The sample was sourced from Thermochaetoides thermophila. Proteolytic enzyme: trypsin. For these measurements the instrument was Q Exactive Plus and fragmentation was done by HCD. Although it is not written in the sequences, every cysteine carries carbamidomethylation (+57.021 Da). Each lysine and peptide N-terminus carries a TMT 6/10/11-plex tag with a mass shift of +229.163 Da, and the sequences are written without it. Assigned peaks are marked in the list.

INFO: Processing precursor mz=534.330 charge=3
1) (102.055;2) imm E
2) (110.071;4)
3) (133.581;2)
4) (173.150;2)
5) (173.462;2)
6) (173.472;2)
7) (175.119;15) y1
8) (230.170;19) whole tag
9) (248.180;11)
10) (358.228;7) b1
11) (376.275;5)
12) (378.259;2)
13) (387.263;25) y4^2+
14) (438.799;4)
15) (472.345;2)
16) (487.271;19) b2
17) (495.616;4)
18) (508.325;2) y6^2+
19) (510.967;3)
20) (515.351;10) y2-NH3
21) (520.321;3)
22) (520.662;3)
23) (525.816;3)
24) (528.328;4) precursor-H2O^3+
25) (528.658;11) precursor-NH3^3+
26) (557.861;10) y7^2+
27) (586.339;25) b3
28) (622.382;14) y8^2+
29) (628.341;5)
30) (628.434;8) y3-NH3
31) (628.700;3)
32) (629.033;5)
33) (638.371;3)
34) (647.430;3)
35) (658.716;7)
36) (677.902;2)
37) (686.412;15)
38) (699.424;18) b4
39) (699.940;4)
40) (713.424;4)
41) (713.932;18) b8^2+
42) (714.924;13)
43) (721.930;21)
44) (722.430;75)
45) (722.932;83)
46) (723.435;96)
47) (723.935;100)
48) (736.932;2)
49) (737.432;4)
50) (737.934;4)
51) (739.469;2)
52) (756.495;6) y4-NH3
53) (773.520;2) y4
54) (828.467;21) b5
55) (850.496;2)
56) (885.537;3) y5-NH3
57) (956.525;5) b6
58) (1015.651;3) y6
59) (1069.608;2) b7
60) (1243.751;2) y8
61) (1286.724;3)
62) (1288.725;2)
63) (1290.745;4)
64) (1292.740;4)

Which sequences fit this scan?
1) QEVLEQLKR	0.99